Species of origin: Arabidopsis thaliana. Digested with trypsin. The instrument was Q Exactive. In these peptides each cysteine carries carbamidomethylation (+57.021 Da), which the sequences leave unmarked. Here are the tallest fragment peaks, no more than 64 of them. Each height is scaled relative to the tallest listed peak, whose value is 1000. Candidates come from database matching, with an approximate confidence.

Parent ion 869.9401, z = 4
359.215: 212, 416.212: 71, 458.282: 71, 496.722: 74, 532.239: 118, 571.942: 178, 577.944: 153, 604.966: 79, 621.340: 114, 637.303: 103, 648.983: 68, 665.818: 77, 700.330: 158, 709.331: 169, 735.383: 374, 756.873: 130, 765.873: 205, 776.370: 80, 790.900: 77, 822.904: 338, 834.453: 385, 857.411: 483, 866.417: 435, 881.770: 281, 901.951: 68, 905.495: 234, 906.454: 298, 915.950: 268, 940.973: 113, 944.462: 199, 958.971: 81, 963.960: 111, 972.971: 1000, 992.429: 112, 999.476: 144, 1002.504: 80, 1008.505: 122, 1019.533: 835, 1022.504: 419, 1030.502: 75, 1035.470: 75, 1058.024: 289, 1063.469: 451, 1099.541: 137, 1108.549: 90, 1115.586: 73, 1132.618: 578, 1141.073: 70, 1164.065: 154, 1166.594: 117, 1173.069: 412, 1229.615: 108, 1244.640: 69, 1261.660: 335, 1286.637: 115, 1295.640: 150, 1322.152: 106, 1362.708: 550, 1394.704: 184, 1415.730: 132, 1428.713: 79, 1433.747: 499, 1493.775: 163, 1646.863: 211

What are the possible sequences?
RSAEYM(+15.99)THAPLGSLNSVGGVATEINAVNYVSPR
ID confidence: 99%
Other possibilities: none

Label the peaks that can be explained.
496.722 is b8++, 532.239 is b9++, 577.944 is b16+++, 621.340 is y5, 637.303 is b11++, 648.983 is b19+++, 665.818 is b12++, 700.330 is b13-H2O++, 709.331 is b13++, 735.383 is y6, 756.873 is b14-H2O++, 765.873 is b14++, 822.904 is b15++, 834.453 is y7, 857.411 is b16-H2O++, 866.417 is b16++, 881.770 is b26+++, 905.495 is y8, 915.950 is b17++, 944.462 is b18++, 963.960 is b19-H2O++, 972.971 is b19++, 992.429 is b8, 999.476 is b9-CH4SO, 1002.504 is y9-NH3, 1019.533 is y9, 1022.504 is b20++, 1035.470 is a9, 1058.024 is b21++, 1063.469 is b9, 1099.541 is b22-H2O++, 1108.549 is b22++, 1115.586 is y10-NH3, 1132.618 is y10, 1164.065 is b23-H2O++, 1173.069 is b23++, 1229.615 is b24++, 1244.640 is y11-NH3, 1261.660 is y11, 1286.637 is b25++, 1322.152 is b26++, 1362.708 is y12, 1415.730 is y13-H2O, 1428.713 is b28++, 1433.747 is y13, 1646.863 is y16

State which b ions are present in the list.
b8, b9, b11, b12, b13, b14, b15, b16, b17, b18, b19, b20, b21, b22, b23, b24, b25, b26 and b28.